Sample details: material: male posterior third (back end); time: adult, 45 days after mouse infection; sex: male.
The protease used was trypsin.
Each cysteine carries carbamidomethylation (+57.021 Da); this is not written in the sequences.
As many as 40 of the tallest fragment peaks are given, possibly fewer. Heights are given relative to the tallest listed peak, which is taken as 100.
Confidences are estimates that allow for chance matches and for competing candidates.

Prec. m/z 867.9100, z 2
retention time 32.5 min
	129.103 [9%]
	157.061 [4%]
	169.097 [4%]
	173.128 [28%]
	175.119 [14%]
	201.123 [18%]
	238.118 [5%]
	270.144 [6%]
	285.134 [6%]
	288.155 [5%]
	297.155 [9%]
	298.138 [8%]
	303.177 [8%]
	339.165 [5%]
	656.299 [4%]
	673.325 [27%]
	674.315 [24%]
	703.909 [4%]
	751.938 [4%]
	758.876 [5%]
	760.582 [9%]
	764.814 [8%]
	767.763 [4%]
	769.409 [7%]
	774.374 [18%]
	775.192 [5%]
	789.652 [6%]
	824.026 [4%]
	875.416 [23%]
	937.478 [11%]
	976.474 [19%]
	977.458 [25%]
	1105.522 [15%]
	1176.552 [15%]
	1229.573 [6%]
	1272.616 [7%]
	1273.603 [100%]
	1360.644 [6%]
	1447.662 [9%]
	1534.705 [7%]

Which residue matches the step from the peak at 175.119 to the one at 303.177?
A residue mass of 128.059, that of glutamine (Q), matches the observed gap of 128.058.

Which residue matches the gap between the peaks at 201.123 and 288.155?
Here the gap is 87.032, a match for serine (S) with its residue mass of 87.032.

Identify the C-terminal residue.
Arginine, R.

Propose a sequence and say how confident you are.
{"SISSSPAQ[Deamidated]TTTPSGEQR": "98%"}

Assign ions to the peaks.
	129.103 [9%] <?>
	157.061 [4%] <?>
	169.097 [4%] <PA internal>
	173.128 [28%] <a2>
	175.119 [14%] <y1>
	201.123 [18%] <b2>
	238.118 [5%] <?>
	270.144 [6%] <b3-18>
	285.134 [6%] <?>
	288.155 [5%] <b3>
	297.155 [9%] <?>
	298.138 [8%] <PAQ[Deamidated] internal>
	303.177 [8%] <y2>
	339.165 [5%] <?>
	656.299 [4%] <y6-17>
	673.325 [27%] <y6>
	674.315 [24%] <?>
	703.909 [4%] <?>
	751.938 [4%] <?>
	758.876 [5%] <?>
	760.582 [9%] <?>
	764.814 [8%] <?>
	767.763 [4%] <?>
	769.409 [7%] <?>
	774.374 [18%] <y7>
	775.192 [5%] <?>
	789.652 [6%] <?>
	824.026 [4%] <?>
	875.416 [23%] <y8>
	937.478 [11%] <?>
	976.474 [19%] <y9>
	977.458 [25%] <?>
	1105.522 [15%] <y10>
	1176.552 [15%] <y11>
	1229.573 [6%] <?>
	1272.616 [7%] <?>
	1273.603 [100%] <y12>
	1360.644 [6%] <y13>
	1447.662 [9%] <y14>
	1534.705 [7%] <y15>